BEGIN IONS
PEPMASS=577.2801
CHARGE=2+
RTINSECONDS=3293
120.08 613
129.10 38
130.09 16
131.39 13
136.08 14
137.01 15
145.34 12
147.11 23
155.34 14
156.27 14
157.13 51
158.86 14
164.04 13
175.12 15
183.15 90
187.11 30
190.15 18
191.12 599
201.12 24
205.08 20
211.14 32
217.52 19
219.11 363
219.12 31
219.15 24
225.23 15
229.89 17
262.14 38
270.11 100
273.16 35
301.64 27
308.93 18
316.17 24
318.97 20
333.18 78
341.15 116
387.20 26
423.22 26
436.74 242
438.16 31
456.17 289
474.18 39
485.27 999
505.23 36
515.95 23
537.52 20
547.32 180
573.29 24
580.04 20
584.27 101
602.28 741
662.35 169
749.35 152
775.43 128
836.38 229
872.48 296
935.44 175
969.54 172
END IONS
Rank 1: AFVSFPGDADK - secure
Modifications: none; Formula: C53H76N12O17; Precursor error: +0.4 ppm; Bonds covered: 8 of 10; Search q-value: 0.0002; Protein match: Ribulose bisphosphate carboxylase (cbbM, H9ZYN0); Protein positions: 438-448
Peaks accounted for: 602.28 y6 | 120.08 imm F | 191.12 a2 | 219.11 b2 | 456.17 internal PGDAD | 836.38 y8 | 935.44 y9 | 749.35 y7 | 341.15 internal PGDA | 584.27 y6-18 | 270.11 internal PGD | 333.18 y3 | 262.14 y2 | 129.10 y1-18 | 505.23 y5 | 187.11 internal VS | 301.64 y6^2+ | 387.20 b4-18 | 147.11 y1 | 130.09 y1-17
Another precursor seems to contribute: AIPPIDTTIGR (2+), giving 175.12 y1 | 547.32 y5 | 662.35 y6 | 775.43 y7 | 872.48 y8 | 969.54 y9

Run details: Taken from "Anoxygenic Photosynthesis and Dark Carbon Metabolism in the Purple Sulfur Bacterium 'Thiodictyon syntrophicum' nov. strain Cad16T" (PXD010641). Species of origin: Candidatus Thiodictyon syntrophicum str. Cad16. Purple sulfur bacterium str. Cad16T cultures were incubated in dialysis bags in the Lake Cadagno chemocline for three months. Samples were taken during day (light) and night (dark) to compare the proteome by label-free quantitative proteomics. The sample: strain: Cad16T; genome: GCA_002813775.1; material: cells from in situ dialysis bag culture; medium: autotrophic Pfennig's medium II; setting: Lake Cadagno chemocline, in situ. Enzymatic digestion was performed using trypsin. Acquisition details: instrument Q Exactive, fragmentation HCD.